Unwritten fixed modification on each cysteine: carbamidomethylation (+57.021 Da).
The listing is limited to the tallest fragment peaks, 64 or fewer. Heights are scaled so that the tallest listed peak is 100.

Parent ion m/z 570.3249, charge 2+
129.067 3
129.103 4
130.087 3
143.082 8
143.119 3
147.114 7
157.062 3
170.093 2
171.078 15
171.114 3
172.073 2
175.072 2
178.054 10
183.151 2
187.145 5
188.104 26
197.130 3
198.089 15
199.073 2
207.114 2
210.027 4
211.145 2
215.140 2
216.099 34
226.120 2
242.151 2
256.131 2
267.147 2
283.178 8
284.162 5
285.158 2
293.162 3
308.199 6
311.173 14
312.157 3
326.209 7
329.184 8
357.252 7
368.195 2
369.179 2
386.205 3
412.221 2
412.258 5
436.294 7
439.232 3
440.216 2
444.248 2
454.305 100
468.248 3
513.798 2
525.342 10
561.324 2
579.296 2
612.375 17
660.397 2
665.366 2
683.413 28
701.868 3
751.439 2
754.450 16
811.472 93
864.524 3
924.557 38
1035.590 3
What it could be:
- NTLGAASAPPIK (99%)
PTMs: none; Theoretical neutral mass: 1138.6346 Da; Precursor error: +0.5 ppm; Cleavages seen: 9 of 11; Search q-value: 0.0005; Observed mass: 1138.635 Da; Order taken from the database: N1-T2, P10-I11
Annotated peaks: 454.305 [y4+], 811.472 [y9+], 924.557 [y10+], 216.099 [b2+], 683.413 [y7+], 188.104 [a2+], 612.375 [y6+], 754.450 [y8+], 198.089 [b2-H2O+], 311.173 [b3-H2O+], 525.342 [y5+], 143.082 [int. AA], 329.184 [b3+], 357.252 [y3+], 436.294 [y4-H2O+], 147.114 [y1+], 308.199 [int. PPI], 187.145 [int. TL-CO], 129.103 [y1-H2O+], 171.114 [int. LG], 386.205 [b4+], 143.119 [int. LG-CO], 197.130 [int. TL-H2O], 439.232 [b5-H2O+], 312.157 [b3-NH3+], 129.067 [int. GA], 130.087 [y1-NH3+], 215.140 [int. TL], 369.179 [b4-NH3+], 561.324 [precursor-H2O++], 242.151 [int. LGA], 199.073 [b2-NH3+], 368.195 [b4-H2O+], 183.151 [int. PI-CO], 256.131 [int. SAP], 440.216 [b5-NH3+], 211.145 [int. PI]

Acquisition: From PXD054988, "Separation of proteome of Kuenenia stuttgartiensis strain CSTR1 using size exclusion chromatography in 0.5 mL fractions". Derived from Candidatus Kuenenia stuttgartensis. Sample conditions: run type: fraction series; strain: CSTR1; material: cell extract; extract: size exclusion fraction F17 (0.5 mL); fraction: F17. Digestion: trypsin. Tandem mass spectra were obtained on Orbitrap Fusion by means of HCD fragmentation.